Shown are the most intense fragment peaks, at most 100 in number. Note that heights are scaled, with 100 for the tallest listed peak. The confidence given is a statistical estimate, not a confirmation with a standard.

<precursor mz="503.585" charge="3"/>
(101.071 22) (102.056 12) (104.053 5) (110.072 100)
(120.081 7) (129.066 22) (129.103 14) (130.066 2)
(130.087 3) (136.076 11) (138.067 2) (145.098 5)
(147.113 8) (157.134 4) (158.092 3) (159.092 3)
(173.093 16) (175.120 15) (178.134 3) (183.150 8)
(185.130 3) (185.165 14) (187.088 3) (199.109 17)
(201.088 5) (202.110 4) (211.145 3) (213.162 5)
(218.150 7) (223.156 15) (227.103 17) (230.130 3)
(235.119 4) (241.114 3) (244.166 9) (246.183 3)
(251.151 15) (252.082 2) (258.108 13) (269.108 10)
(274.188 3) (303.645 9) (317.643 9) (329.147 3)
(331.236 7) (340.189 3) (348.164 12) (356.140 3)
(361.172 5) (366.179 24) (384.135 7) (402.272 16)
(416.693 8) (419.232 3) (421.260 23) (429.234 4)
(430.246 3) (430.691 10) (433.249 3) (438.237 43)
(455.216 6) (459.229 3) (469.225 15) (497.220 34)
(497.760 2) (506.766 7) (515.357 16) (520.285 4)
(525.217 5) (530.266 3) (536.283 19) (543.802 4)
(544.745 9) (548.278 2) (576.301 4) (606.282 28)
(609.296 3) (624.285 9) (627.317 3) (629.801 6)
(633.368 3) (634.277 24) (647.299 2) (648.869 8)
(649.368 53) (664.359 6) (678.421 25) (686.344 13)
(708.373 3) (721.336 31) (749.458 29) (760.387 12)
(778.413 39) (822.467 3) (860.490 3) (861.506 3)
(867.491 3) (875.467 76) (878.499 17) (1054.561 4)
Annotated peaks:
| m/z | ion |
|---|---|
| 175.12 | y1 |
| 274.19 | y2 |
| 421.26 | y3 |
| 536.28 | y4 |
| 649.37 | y5 |
| 778.41 | y6 |
| 875.47 | y7 |
| 438.24 | y7^2+ |
| 506.77 | y8^2+ |
| 629.80 | y10^2+ |
| 686.34 | y11^2+ |
| 251.15 | b2 |
| 366.18 | b3 |
| 497.22 | b4 |
| 634.28 | b5 |
| 317.64 | b5^2+ |
| 430.69 | b7^2+ |
| 544.75 | b9^2+ |
| 158.09 | y1-NH3 |
| 429.23 | y7-H2O^2+ |
| 497.76 | y8-H2O^2+ |
| 223.16 | a2 |
| 469.23 | a4 |
| 606.28 | a5 |
| 199.11 | internal PE-CO |
| 227.10 | internal PE |
| 235.12 | internal HP |
| 241.11 | internal MH-CO |
| 269.11 | internal MH |
| 340.19 | internal PEL |
| 384.14 | internal DMH |
| 455.22 | internal PELD |
| 102.06 | imm. E |
| 104.05 | imm. M |
| 110.07 | imm. H |
| 120.08 | imm. F |
First choice: HLDMHPELDFVR
Confidence: 0.99
Not ruled out: none close
Calculated mass: 1507.7242 Da | Matched intensity: 59% | Observed mass: 1507.733 Da
Probably co-isolated: GAEAYLALAK (2+, m/z 503.78): b2 129.07, y1 147.11, y2 218.15, b3 258.11, b4 329.15, y3 331.24, y4 402.27, y5 515.36, y6 678.42, y7 749.46, y8 878.50

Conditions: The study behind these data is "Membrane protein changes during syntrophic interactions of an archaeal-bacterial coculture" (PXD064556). Species in the dataset: Nitratidesulfovibrio vulgaris str. Hildenborough and Methanococcus maripaludis S2. Experimental condition: material: whole cells; medium: CCMA medium, anaerobic, 37 °C; time: stationary phase. Digestion protease: trypsin. Instrument: Orbitrap Exploris 480 (fragmentation by HCD).